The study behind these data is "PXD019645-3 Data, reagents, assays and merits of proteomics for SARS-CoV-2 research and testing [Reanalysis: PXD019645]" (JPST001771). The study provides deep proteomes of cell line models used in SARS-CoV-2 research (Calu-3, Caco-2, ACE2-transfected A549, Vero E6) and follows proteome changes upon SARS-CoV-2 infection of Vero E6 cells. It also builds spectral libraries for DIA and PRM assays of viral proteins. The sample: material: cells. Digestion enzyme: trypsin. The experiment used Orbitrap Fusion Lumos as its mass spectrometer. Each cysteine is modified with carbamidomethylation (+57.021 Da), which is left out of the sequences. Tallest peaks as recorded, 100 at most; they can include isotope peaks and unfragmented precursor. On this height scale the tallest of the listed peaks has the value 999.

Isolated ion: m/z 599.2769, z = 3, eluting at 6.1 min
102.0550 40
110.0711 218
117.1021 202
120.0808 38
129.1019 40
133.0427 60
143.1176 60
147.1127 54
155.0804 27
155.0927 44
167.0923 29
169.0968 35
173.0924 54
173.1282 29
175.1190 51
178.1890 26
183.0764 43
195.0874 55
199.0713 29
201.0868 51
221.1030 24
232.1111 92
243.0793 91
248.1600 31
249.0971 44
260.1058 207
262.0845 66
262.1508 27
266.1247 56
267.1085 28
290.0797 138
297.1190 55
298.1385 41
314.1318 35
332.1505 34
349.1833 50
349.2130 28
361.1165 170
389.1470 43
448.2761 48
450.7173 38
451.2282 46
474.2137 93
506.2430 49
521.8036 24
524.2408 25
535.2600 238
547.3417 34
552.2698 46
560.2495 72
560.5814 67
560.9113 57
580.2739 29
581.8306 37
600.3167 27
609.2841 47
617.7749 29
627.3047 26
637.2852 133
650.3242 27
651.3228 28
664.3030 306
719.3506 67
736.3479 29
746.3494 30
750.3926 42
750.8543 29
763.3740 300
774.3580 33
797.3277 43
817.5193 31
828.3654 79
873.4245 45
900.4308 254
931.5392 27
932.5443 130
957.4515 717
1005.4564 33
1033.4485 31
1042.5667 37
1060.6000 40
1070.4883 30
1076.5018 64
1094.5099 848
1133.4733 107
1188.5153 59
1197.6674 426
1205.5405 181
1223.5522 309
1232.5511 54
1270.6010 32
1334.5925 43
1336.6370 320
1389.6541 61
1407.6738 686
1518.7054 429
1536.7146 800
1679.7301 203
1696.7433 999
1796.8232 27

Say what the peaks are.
[(175.1190, "y1"), (262.1508, "y2"), (349.1833, "y3"), (535.2600, "y4"), (664.3030, "y5"), (763.3740, "y6"), (900.4308, "y7"), (450.7173, "y7(2+)"), (957.4515, "y8"), (1094.5099, "y9"), (1223.5522, "y10"), (1336.6370, "y11"), (1407.6738, "y12"), (1536.7146, "y13"), (1696.7433, "y14"), (260.1058, "b2"), (389.1470, "b3"), (1033.4485, "b9"), (746.3494, "y6-NH3"), (1076.5018, "y9-H2O"), (1205.5405, "y10-H2O"), (1389.6541, "y12-H2O"), (1518.7054, "y13-H2O"), (1679.7301, "y14-NH3"), (232.1111, "a2"), (1005.4564, "a9"), (167.0923, "HG-CO internal"), (173.0924, "EA-CO internal"), (183.0764, "EA-H2O internal"), (195.0874, "HG internal"), (201.0868, "EA internal"), (249.0971, "EH-H2O internal"), (262.0845, "CE-CO internal"), (267.1085, "EH internal"), (290.0797, "CE internal"), (361.1165, "CEA internal"), (451.2282, "ALEH internal"), (102.0550, "imm E"), (110.0711, "imm H"), (133.0427, "imm C(cam)")]

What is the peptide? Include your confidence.
VCEALEHGHVEWSSR
Match confidence: 99%
Competing matches: -
Another precursor seems to contribute: HQDGLVVVTTK (2+), giving y1 147.1127, y2 248.1600, b2 266.1247, y4 448.2761, y5 547.3417, b6 650.3242, y9 931.5392